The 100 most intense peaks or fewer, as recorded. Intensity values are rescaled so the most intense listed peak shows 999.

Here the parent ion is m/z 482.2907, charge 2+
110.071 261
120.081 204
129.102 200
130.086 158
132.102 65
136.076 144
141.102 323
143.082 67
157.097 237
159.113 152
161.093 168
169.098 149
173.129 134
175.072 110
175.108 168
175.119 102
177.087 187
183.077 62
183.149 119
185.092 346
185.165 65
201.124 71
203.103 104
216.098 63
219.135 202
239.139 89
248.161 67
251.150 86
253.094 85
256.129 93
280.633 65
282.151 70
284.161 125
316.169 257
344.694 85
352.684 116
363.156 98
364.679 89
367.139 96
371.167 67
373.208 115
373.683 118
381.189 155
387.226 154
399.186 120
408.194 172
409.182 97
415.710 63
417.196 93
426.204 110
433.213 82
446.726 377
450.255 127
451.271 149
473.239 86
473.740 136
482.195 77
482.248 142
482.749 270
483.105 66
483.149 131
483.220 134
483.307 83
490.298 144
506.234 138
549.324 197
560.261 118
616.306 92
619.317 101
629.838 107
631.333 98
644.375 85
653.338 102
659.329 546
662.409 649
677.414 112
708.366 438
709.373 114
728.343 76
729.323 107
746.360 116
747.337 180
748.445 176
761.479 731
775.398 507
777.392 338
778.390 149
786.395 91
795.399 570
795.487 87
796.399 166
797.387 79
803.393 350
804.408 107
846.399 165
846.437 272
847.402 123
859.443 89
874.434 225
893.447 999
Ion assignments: y(1)-H2O 129.102 | y(1)-NH3 130.086 | a(2) 175.108 | b(2)-H2O 185.092 | b(2) 203.103 | y(2) 248.161 | b(3)-H2O 284.161 | y(4) 450.255 | y(5) 549.324 | y(6) 662.409 | y(7) 761.479
Matches:
  TTVIVTTTK (99%)
Mods: none; Chemical formula: C42H78N10O15; Mass error: +2.1 ppm; Cleavages seen: 5 of 8; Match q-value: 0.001; Source protein: Major facilitator superfamily domain-containing protein 6 (MFSD6, Q6ZSS7); Protein positions: 260-268

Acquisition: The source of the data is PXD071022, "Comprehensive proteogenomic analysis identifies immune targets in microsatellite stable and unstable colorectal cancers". The sample originates from Homo sapiens. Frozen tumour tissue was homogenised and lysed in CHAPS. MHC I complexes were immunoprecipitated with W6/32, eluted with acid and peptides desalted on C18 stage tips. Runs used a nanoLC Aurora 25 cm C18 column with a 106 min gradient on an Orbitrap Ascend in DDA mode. Conditions of this sample: material: primary tumor tissue (colon); clinical group: colorectal adenocarcinoma; extract: HLA class I peptides (W6/32 immunoprecipitation). The peptides were measured without protease digestion. Run on Orbitrap Ascend.